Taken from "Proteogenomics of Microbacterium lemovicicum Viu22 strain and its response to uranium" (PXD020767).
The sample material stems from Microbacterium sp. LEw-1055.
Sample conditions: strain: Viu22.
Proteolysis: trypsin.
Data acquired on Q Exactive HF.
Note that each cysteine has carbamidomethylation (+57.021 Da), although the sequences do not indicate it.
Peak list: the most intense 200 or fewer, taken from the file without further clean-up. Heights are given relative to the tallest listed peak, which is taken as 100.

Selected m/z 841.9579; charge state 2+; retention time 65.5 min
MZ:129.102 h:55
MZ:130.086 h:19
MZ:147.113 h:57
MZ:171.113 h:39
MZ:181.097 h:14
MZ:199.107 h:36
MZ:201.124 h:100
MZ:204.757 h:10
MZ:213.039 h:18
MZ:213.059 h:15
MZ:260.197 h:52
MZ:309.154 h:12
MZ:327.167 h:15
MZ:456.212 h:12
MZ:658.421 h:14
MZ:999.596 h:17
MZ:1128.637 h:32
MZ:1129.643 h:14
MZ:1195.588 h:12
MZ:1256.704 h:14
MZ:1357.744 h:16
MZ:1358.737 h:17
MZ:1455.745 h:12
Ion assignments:
ion	m/z
y1-H2O	129.102
y1-NH3	130.086
y1	147.113
internal-PT-CO	171.113
internal-PT-H2O	181.097
internal-PT	199.107
a2	201.124
y2	260.197
internal-PTQ-H2O	309.154
internal-PTQ	327.167
internal-PTQE	456.212
y5	658.421
y8	999.596
y9	1128.637
y9 13C	1129.643
y10	1256.704
y11	1357.744
y11 13C	1358.737
Hits:
#1 DLPTQENNIRLELK [confident]
PTMs: none
Formula: C72H123N21O25
Calculated mass: 1681.8999 Da
Share of listed intensity explained: 89%
Measured neutral mass: 1681.901 Da
Order not fixed by the main ion series: D1-P3, N7-I9, R10-E12